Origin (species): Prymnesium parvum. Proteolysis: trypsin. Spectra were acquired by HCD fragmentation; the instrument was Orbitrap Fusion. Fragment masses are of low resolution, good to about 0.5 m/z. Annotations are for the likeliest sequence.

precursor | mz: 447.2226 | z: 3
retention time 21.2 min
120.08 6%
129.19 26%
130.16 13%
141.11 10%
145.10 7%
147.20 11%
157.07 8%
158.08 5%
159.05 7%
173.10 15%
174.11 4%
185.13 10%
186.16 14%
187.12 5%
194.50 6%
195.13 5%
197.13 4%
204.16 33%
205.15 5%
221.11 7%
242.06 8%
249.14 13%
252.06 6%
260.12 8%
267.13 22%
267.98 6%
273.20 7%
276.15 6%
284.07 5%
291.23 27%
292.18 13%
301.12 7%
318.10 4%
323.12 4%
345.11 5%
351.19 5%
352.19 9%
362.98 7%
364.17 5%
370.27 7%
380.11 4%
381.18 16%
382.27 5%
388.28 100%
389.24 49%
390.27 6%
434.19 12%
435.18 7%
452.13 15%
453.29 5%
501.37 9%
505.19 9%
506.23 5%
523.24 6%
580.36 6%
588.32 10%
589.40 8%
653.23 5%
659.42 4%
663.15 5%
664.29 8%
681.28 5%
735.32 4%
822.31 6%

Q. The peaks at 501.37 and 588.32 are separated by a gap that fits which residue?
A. The residue matching the gap of 86.95 is serine (S), residue mass 87.03.

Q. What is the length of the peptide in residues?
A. It has 14 residues.

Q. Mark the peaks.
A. 147.20 -> y1, 204.16 -> y2, 291.23 -> y3, 388.28 -> y4, 501.37 -> y5, 588.32 -> y6, 659.42 -> y7, 267.13 -> b2, 381.18 -> b3, 452.13 -> b4, 523.24 -> b5, 580.36 -> b6, 681.28 -> b7, 129.19 -> y1-H2O, 186.16 -> y2-H2O, 273.20 -> y3-H2O, 370.27 -> y4-H2O, 249.14 -> b2-H2O, 434.19 -> b4-H2O, 505.19 -> b5-H2O, 382.27 -> b3 M+1, 453.29 -> b4 M+1

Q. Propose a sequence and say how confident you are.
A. EHNAAGTASIPSGK
Est. probability: 0.99
Also possible: none close

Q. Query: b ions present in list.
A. b2, b3, b4, b5, b6 and b7.